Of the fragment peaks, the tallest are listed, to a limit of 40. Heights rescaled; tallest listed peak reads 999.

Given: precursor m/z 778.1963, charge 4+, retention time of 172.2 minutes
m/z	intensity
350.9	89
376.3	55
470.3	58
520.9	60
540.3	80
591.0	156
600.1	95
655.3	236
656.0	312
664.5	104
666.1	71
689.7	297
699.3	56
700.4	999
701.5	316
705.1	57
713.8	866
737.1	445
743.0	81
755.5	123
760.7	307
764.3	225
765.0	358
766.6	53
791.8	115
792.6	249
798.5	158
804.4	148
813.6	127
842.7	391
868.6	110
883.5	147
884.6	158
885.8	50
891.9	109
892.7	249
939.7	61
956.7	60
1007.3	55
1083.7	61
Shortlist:
* [+229.1629]-ADLILIATGTEVTPC[+57.0215]VEAAAALPNLK[+229.1629] [0.99]
PTMs: a TMT 6/10/11-plex tag on the N-terminus, carbamidomethylation on C15 and a TMT 6/10/11-plex tag on K26 | Calculated monoisotopic mass: 3108.7510 Da | Error: +1.6 ppm | Intensity explained: 41% | Bond coverage: 12 of 25 | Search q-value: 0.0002 | Protein match: transketolase (PAPYR_458, A0ABQ8UYJ8) | Protein positions: 728-753 | Measured neutral mass: 3108.756 Da | Stretches of unproven order: A1-L5, G9-T10, P14-A20, P23-L25
Peak labels: 350.9 -> y4²⁺, 376.3 -> y1, 520.9 -> b8²⁺, 600.1 -> b10²⁺, 664.5 -> b11²⁺, 700.4 -> y4, 701.5 -> y4 M+1, 755.5 -> b5, 764.3 -> b13²⁺, 791.8 -> y13²⁺, 813.6 -> y5, 842.7 -> y14²⁺, 868.6 -> b6, 884.6 -> y6, 891.9 -> y15²⁺, 939.7 -> b7, 956.7 -> y16²⁺

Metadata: Origin (species): Paratrimastix pyriformis. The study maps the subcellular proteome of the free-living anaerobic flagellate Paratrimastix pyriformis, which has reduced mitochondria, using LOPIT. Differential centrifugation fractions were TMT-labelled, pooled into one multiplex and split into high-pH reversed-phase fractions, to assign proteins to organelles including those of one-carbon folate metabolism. Sample details: material: cells; tmt channels: differential centrifugation subcellular fractions (LOPIT). The proteins had been digested by trypsin. Peptides were fragmented with CID and the spectra were recorded on Orbitrap Fusion. Expect fragment mass errors of up to 0.5 m/z.